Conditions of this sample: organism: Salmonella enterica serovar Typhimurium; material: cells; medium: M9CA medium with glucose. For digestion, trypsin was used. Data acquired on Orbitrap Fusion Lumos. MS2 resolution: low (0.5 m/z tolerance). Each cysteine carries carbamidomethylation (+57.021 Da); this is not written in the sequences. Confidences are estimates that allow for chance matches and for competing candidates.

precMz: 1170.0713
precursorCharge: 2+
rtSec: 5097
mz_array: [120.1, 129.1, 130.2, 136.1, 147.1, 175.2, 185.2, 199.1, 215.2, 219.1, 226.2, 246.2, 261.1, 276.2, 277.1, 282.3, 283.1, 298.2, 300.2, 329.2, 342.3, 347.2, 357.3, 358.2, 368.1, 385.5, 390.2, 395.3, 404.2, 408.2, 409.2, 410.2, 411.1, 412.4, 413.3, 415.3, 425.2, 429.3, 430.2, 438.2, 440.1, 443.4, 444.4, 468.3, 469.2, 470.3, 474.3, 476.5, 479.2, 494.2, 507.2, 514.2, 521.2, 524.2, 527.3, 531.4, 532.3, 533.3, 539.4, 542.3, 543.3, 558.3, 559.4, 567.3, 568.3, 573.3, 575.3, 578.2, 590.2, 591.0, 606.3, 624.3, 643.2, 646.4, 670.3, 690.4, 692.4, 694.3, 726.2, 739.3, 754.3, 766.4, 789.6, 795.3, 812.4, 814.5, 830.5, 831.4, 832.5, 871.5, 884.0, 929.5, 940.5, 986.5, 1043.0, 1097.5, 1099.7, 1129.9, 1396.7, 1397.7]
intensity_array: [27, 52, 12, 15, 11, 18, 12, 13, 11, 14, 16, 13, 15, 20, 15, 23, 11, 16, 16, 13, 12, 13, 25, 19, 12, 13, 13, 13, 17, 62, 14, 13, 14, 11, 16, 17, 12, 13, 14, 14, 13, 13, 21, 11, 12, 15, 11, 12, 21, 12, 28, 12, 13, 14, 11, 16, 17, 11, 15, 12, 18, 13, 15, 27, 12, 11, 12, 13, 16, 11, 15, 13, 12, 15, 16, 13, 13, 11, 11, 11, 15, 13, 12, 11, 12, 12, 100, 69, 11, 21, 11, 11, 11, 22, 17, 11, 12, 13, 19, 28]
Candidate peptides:
- MEM[Oxidation]VYCLPAELGVPTTSSPLK (0.55)
- M[Oxidation]EMVYCLPAELGVPTTSSPLK (0.45)
Too few site-determining ions to place the modification firmly.
Precursor neutral mass: 2338.128 Da
Peak assignments, assuming the first: y(1)-H2O = 129.1; Imm-Y = 136.1; y(1) = 147.1; b(2) = 261.1; y(3) = 357.3; b(3)-H2O = 390.2; b(3) = 408.2; b(3) isotope = 409.2; y(4) = 444.4; a(4) = 479.2; b(4) = 507.2; y(5) = 531.4; b(5) = 670.3; b(6)-H2O or y(8)-H2O = 812.4; y(8) = 830.5; y(8) isotope = 831.4; y(9) = 929.5; y(10) = 986.5; y(11) = 1099.7; y(14) = 1396.7